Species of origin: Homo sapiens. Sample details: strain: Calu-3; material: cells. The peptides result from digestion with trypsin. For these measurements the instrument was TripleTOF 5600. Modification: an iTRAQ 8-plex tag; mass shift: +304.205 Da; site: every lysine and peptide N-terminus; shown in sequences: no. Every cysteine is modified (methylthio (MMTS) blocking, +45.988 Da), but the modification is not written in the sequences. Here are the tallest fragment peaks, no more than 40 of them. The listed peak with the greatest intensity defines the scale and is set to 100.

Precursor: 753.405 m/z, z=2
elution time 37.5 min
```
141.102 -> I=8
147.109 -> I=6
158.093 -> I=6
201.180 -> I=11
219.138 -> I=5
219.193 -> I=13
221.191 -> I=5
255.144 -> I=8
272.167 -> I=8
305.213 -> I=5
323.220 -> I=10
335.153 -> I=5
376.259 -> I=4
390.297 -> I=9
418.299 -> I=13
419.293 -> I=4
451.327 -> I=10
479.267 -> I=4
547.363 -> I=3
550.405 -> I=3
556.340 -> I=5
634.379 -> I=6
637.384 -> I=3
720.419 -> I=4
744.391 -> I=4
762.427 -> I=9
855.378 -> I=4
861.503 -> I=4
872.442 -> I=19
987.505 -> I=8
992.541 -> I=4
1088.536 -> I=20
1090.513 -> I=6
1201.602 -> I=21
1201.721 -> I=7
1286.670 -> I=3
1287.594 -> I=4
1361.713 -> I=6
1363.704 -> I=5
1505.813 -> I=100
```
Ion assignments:
ion	m/z
y2	272.167
y6	744.391
y7	872.442
y9	1088.536
b1	418.299
b3	634.379
b4	762.427
b5	861.503
b6	992.541
y1-NH3	158.093
y2-NH3	255.144
a1	390.297
precursor	1505.813
intact tag	305.213
Candidates:
1. LTDQVMQNPR 99%
Calculated mass: 1504.7975 Da; Explained intensity: 56%; Measured neutral mass: 1504.795 Da; Order not fixed by the main ion series: T2-D3, Q7-N8, P9-R10